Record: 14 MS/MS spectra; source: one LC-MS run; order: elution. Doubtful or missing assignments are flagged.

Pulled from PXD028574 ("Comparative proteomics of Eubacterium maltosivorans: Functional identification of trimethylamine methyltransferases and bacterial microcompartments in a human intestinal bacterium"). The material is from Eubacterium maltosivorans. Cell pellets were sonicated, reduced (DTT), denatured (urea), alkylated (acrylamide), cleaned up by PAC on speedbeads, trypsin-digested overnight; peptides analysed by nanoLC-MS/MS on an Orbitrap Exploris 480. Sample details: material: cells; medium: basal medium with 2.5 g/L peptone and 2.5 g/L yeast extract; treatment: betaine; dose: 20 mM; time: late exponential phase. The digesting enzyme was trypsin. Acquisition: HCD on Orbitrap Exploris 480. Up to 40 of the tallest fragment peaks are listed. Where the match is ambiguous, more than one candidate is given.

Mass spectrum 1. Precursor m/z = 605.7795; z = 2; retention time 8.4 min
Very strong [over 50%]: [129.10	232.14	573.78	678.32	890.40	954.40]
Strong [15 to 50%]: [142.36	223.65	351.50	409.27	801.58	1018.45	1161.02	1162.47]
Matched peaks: 232.14 is y2 | 573.78 is precursor-CH4SO²⁺ | 678.32 is y6 | 890.40 is y8-CH4SO | 954.40 is y8 | 1018.45 is b9-H2O
Sequences that fit:
1. KQEM(+15.99)PAYDGR	good, 90%
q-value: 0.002

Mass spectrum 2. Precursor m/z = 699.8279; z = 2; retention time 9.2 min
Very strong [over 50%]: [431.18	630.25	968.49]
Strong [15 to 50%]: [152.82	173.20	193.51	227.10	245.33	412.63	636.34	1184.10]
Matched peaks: 227.10 is internal-PE | 431.18 is y4 | 630.25 is b5 | 968.49 is b8
Sequences that fit:
1. NREDDPLKPEGE	tentative, 60%
2. none of these	tentative, 40%

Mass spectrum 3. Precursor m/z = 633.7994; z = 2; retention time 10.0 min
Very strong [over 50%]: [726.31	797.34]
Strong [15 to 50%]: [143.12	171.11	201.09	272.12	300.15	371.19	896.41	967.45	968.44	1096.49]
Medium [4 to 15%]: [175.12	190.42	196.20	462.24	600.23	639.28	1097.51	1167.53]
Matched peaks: 143.12 is a2 | 171.11 is b2 | 175.12 is y1 | 201.09 is internal-AE | 272.12 is internal-AEA | 300.15 is b3 | 371.19 is b4 | 639.28 is y5 | 726.31 is y6 | 797.34 is y7 | 896.41 is y8 | 967.45 is y9 | 1096.49 is y10 | 1167.53 is y11
Sequences that fit:
1. VAEAVASGEYDR	firm, 99%
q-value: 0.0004

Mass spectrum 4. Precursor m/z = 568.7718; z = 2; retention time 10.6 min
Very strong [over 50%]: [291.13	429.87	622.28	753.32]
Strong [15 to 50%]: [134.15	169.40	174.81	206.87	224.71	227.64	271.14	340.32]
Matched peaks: 271.14 is b3 | 622.28 is y6 | 753.32 is y7
Sequences that fit:
1. VNGLMGTSSDR	good, 90%
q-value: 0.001

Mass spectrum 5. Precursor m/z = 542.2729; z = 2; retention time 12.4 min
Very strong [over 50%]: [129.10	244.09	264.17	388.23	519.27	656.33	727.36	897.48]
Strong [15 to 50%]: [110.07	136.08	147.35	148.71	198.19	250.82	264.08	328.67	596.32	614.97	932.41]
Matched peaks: 110.07 is imm H | 244.09 is b3 | 328.67 is y6²⁺ | 388.23 is y4 | 519.27 is y5 | 656.33 is y6 | 727.36 is y7 | 897.48 is y9
Sequences that fit:
1. DAGLAHMGVGR	firm, 99%
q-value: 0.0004

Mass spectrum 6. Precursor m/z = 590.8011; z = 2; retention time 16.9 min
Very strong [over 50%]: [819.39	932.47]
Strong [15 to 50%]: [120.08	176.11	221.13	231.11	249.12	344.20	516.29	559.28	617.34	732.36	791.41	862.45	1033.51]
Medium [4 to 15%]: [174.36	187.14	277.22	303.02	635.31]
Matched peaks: 120.08 is imm F | 221.13 is a2 | 231.11 is b2-H2O | 249.12 is b2 | 344.20 is b3-H2O | 516.29 is y5 | 617.34 is y6 | 732.36 is y7 | 819.39 is y8 | 932.47 is y9 | 1033.51 is y10
Sequences that fit:
1. FTLSDTAQAAR	firm, 99%
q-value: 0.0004

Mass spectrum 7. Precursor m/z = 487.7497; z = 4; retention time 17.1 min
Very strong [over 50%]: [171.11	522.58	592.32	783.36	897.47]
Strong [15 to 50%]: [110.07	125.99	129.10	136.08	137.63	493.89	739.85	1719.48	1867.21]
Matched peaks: 110.07 is imm H | 171.11 is b2 | 522.58 is y17³⁺ | 592.32 is y6 | 739.85 is y16²⁺ | 783.36 is y17²⁺ | 897.47 is y9
Sequences that fit:
1. VALVSGGGSGHEPAHGGFVGR	good, 90%
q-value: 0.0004

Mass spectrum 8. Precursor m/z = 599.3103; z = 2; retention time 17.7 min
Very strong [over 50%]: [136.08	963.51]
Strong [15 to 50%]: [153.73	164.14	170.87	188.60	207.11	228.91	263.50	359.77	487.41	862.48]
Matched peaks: 136.08 is imm Y | 207.11 is a2 | 862.48 is y8 | 963.51 is y9
Sequences that fit:
1. YATGDVIYAPK	tentative, 60%
2. none of these	tentative, 40%

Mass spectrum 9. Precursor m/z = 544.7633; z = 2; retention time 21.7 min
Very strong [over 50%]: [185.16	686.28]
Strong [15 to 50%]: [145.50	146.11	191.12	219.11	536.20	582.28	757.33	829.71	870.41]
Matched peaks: 191.12 is a2 | 219.11 is b2 | 686.28 is y6 | 757.33 is y7 | 870.41 is y8
Sequences that fit:
1. AFLASCYASR	good, 90%
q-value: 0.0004

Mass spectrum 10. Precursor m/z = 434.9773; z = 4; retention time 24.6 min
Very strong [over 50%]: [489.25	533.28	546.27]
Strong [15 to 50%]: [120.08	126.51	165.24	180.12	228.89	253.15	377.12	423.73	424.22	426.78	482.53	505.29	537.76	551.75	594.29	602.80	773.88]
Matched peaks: 120.08 is imm F | 180.12 is y3²⁺ | 423.73 is y7²⁺ | 489.25 is y8²⁺ | 505.29 is a4 | 533.28 is b4 | 537.76 is y9-NH3²⁺ | 546.27 is y9²⁺ | 594.29 is y10-NH3²⁺ | 602.80 is y10²⁺
Sequences that fit:
1. QRTFLNMSRDELAR	good, 90%
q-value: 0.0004

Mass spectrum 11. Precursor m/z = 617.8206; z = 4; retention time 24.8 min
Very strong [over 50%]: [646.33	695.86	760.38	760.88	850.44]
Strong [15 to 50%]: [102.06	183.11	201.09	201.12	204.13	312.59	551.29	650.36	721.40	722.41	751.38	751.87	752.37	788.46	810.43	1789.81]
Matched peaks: 102.06 is imm E | 183.11 is internal-SL-H2O | 201.09 is internal-AE | 201.12 is internal-SL | 204.13 is y2 | 551.29 is b6 | 646.33 is y13²⁺ | 650.36 is b7 | 695.86 is y14²⁺ | 721.40 is b8 | 751.38 is y15-H2O²⁺ | 751.87 is y15-NH3²⁺ | 752.37 is y15-NH3²⁺ iso1 | 760.38 is y15²⁺ | 760.88 is y15²⁺ iso1 | 788.46 is y8 | 850.44 is b9
Sequences that fit:
1. VHTGVGVAEVEVSDDSVKASLANGK	good, 90%
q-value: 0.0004

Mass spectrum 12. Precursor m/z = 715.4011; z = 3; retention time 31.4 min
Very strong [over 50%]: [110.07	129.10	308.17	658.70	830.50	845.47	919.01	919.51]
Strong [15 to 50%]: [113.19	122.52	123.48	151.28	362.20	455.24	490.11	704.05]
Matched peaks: 110.07 is imm H | 129.10 is y1-H2O | 308.17 is b3 | 362.20 is y4 | 455.24 is b4 | 658.70 is y17³⁺ | 830.50 is y8 | 845.47 is y15²⁺ | 919.01 is y16²⁺ | 919.51 is y16²⁺ iso1
Sequences that fit:
1. GIHFLFEENKVNLIKGTGK	tentative, 60%
2. none of these	tentative, 40%

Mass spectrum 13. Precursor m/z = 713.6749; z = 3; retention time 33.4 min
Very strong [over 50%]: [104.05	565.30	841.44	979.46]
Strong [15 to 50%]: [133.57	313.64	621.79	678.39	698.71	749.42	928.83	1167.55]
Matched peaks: 104.05 is imm M | 565.30 is y5 | 678.39 is y6 | 749.42 is y7 | 841.44 is b8 | 979.46 is y9 | 1167.55 is y11
Sequences that fit:
1. KAINDGLEMGMDDAIAFEAK	good, 90%
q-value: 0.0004

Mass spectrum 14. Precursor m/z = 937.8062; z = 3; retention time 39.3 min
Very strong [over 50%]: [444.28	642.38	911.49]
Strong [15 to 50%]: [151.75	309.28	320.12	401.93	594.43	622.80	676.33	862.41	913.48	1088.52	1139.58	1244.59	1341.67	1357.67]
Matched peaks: 320.12 is b3 | 444.28 is y4 | 622.80 is b11²⁺ | 642.38 is y6 | 676.33 is b6 | 862.41 is b7 | 911.49 is y9 | 1088.52 is b9 | 1139.58 is y11 | 1244.59 is b11 | 1341.67 is y13 | 1357.67 is b12
Sequences that fit:
1. DGFVKEWPEVGLIAMNNPGDPTPSLK	good, 90%
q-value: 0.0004